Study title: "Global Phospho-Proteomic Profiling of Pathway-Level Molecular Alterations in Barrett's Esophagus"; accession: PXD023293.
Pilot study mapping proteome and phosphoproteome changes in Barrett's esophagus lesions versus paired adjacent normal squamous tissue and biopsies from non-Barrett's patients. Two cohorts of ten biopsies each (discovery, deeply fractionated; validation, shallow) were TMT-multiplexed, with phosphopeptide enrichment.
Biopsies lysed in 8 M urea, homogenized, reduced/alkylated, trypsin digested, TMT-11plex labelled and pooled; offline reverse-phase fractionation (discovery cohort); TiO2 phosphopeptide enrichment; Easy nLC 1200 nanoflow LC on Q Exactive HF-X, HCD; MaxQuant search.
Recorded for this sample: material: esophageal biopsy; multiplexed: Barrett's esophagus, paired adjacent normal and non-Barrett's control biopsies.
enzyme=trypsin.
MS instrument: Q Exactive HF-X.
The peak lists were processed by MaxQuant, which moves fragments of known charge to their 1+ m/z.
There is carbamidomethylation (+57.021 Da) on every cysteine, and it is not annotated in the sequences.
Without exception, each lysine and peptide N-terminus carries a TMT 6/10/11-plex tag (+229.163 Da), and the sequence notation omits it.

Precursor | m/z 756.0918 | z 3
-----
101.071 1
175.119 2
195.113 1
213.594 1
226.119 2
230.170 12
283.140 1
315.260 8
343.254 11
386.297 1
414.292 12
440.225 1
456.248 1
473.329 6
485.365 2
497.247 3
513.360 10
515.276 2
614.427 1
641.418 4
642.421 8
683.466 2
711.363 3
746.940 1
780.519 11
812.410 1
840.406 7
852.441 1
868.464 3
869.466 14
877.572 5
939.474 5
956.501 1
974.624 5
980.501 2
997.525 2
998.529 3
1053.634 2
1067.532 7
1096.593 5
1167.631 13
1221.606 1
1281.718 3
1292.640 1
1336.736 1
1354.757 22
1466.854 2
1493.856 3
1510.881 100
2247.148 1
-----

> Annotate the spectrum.
473.329 y2; 683.466 y4; 780.519 y5; 877.572 y6; 974.624 y7; 711.363 b4; 840.406 b5; 939.474 b6; 1067.532 b7; 1221.606 b9; 1292.640 b10; 812.410 a5; 101.071 Imm-Q; 230.170 cleaved tag

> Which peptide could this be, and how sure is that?
  EQSHEVQPGAPPPPLPK: very strong

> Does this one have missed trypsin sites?
No site was missed.

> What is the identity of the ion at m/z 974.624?
Identity of m/z 974.624: y7 - the last 7 residues (PPPPLPK), charge 1+.

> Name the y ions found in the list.
y2, y4, y5, y6 and y7.

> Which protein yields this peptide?
Transforming acidic coiled-coil-containing protein 2 (TACC2, O95359), residues 521 to 537.